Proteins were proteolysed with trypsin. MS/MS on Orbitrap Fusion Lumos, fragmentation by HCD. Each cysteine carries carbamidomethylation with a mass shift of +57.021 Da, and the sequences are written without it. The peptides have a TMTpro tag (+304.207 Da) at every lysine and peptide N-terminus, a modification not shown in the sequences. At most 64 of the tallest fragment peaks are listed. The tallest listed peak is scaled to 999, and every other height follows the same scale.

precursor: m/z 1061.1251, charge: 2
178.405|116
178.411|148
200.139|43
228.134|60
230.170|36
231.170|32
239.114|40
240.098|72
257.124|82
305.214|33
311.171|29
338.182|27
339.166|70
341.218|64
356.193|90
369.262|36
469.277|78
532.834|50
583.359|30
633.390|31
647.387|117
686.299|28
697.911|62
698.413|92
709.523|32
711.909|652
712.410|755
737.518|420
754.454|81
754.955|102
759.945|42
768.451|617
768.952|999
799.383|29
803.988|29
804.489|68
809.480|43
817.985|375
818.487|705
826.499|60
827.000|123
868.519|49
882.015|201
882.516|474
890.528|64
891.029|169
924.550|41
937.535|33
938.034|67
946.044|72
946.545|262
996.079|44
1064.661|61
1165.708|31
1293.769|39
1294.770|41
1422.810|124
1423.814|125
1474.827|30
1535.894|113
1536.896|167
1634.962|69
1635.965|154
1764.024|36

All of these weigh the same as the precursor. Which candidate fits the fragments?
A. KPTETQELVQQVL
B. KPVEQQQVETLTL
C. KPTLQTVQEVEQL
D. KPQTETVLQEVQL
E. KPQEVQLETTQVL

A; KPTETQELVQQVL.

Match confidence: firm, 99%
Assignments: y2 (231.170), cleaved tag (305.214), y3-H2O (341.218), internal VQQ (356.193), y4-H2O (469.277), b6++ (647.387), internal PTETQE (686.299), a1 (709.523), b7++ (711.909), b7++ isotope (712.410), b1 (737.518), b8++ (768.451), b8++ isotope (768.952), b9++ (817.985), b9++ isotope (818.487), b10++ (882.015), b11-NH3++ (937.535), b11-NH3++ isotope (938.034), b11++ (946.044), b4 (1064.661), b5 (1165.708), b6 (1293.769), b6 isotope (1294.770), b7 (1422.810), b7 isotope (1423.814), b8 (1535.894), b8 isotope (1536.896), b9 (1634.962)